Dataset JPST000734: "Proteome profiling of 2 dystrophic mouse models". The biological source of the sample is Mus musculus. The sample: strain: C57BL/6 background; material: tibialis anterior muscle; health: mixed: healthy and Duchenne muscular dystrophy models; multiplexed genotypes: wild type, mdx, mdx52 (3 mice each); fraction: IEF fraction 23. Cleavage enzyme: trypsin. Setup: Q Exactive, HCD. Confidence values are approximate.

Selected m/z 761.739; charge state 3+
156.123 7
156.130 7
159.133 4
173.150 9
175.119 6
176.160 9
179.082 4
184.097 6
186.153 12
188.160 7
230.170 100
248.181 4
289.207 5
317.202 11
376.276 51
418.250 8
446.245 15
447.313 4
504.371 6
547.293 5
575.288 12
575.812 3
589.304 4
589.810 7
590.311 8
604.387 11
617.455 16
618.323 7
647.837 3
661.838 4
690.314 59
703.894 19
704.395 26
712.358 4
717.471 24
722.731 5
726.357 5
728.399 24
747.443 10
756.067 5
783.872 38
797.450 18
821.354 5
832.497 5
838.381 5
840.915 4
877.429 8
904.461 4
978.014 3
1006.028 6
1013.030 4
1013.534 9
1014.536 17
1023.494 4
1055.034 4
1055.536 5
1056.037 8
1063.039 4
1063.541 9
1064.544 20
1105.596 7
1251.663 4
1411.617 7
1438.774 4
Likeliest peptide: [TMT6plex]-SEEDMK[TMT6plex]GSEDLK[Succinyl]K[TMT6plex]
P(correct): 0.90
Alternative assignments: n/a
Elemental formula: C88[13C]12H166N19[15N]3O35S
Calculated monoisotopic mass: 2282.1920 Da
Bond coverage: 12 of 12
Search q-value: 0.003
Protein: Myoglobin (Mb, P04247)
Taxon: Mus musculus
Order not fixed by the main ion series: none
Assignments: intact tag at 230.170, a1 at 289.207, b1 at 317.202, y1 at 376.276, a2 at 418.250, b2 at 446.245, a3 at 547.293, b3 at 575.288, b6(2+) at 589.810, b6(2+) isotope at 590.311, y2 at 604.387, b7(2+) at 618.323, b8(2+) at 661.838, b4 at 690.314, y3 at 717.471, b9(2+) at 726.357, precursor-NH3(3+) at 756.067, b10(2+) at 783.872, y9(2+) at 797.450, b5 at 821.354, y4 at 832.497, y7 at 1105.596